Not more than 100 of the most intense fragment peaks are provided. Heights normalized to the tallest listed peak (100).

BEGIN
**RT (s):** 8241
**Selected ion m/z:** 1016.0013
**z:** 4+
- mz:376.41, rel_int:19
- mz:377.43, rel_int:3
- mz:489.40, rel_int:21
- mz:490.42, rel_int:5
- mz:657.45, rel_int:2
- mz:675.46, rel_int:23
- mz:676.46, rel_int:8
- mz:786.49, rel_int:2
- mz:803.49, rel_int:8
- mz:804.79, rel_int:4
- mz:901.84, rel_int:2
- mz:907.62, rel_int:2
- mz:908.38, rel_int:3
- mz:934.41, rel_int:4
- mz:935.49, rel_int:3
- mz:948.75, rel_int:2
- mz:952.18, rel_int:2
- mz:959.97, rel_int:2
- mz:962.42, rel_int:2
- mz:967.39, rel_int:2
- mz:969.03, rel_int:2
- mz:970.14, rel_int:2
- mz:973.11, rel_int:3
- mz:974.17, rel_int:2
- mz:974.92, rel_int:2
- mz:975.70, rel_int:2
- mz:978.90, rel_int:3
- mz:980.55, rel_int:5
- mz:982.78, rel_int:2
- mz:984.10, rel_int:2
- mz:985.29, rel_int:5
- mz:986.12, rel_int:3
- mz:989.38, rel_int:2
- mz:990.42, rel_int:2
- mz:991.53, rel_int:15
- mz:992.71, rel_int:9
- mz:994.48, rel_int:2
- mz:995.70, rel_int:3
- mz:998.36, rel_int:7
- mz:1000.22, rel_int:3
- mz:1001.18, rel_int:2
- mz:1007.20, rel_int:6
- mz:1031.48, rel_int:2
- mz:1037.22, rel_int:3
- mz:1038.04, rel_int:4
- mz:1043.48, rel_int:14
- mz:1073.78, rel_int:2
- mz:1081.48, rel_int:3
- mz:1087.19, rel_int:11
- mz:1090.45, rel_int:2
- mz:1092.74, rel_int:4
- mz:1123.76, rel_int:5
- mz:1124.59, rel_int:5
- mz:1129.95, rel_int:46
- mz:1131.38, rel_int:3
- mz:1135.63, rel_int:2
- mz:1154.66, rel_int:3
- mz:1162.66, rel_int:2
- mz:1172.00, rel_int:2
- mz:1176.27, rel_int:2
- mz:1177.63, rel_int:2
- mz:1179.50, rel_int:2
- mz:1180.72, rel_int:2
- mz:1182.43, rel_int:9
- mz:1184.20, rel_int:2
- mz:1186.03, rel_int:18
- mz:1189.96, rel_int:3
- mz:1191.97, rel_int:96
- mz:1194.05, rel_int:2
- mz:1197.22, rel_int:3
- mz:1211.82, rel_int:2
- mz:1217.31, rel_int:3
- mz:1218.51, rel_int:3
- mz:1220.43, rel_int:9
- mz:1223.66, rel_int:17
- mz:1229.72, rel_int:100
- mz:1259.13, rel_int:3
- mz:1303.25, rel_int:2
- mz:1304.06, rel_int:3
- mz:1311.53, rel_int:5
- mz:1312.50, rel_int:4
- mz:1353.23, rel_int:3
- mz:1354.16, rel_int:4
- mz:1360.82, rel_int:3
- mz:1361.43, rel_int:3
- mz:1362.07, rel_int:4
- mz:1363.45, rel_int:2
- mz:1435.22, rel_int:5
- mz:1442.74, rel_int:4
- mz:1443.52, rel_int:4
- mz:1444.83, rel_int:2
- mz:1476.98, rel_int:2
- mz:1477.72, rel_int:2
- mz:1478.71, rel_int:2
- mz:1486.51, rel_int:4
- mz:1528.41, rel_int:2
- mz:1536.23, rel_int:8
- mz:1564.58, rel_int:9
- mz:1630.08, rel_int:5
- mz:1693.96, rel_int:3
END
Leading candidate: TAIYQP[Oxidation]QTHPQPAPYGHC[Carbamidomethyl]VTDSGVVYSVGMQWLK[TMT6plex]
How sure: low
Alternatives: TAIYQPQTHP[Oxidation]QPAPYGHC[Carbamidomethyl]VTDSGVVYSVGMQWLK[TMT6plex] - very low; TAIYQPQTHPQP[Oxidation]APYGHC[Carbamidomethyl]VTDSGVVYSVGMQWLK[TMT6plex] - very low; TAIYQPQTHPQPAP[Oxidation]YGHC[Carbamidomethyl]VTDSGVVYSVGMQWLK[TMT6plex] - very low
Peak labels under the best match: 376.41 -> y1+; 377.43 -> y1+ M+1; 489.40 -> y2+; 490.42 -> y2+ M+1; 657.45 -> y3-H2O+; 675.46 -> y3+; 676.46 -> y3+ M+1; 803.49 -> y4+; 991.53 -> y6+; 992.71 -> y6+ M+1; 1043.48 -> b29+++; 1087.19 -> b30+++; 1129.95 -> b31+++; 1189.96 -> b21++; 1191.97 -> b32+++; 1223.66 -> b33-H2O+++ or b33-NH3+++; 1229.72 -> b33+++; 1311.53 -> b24++; 1442.74 -> b26++; 1564.58 -> b29++; 1693.96 -> b31++

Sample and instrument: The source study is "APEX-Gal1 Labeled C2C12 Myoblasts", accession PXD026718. Organism(s): Mus musculus. Recorded for this sample: strain: C2C12; material: myoblast cells; treatment: APEX-galectin-1 proximity labeling; extract: streptavidin enrichment of biotinylated proteins. The protease here was trypsin. The spectra come from Orbitrap Fusion, and fragmentation was by CID. Fragment m/z values are accurate only to about 0.5.